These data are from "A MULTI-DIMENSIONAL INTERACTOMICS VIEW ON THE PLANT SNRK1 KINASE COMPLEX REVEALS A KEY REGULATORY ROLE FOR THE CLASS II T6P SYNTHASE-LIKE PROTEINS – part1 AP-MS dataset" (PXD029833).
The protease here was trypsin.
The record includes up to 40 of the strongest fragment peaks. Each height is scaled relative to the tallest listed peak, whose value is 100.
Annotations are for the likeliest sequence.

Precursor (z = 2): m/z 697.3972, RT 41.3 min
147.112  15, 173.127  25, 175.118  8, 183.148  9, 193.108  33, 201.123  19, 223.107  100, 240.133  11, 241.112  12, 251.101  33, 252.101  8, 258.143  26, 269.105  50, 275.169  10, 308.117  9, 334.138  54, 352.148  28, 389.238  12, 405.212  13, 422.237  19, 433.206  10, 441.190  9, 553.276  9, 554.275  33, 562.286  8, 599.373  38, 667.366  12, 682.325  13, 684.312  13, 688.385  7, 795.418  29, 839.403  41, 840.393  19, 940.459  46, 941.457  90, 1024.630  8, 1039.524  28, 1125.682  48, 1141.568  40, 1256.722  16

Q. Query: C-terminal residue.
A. K, lysine.

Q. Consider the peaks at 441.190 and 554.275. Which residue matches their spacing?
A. The gap comes to 113.085. The residue that fits is leucine or isoleucine (L/I), residue mass 113.084.

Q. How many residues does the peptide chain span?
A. 12 residues in total.

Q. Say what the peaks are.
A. 147.11 (y1 +K), 389.24 (y3 +LE), 599.37 (y5 +PI), 1024.63 (y9), 1125.68 (y10 +T), 1256.72 (y11 +M), 269.11 (b2 +HM), 441.19 (b4 +TA), 554.28 (b5 +I), 795.42 (b7 +IQ), 258.14 (y2-H2O), 241.11 (a2), 688.39 (precursor-H2O++)

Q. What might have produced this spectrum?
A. HMTAIIQPILEK, confident

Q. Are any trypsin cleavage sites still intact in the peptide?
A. No, none.

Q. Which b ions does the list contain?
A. b2, b4, b5 and b7.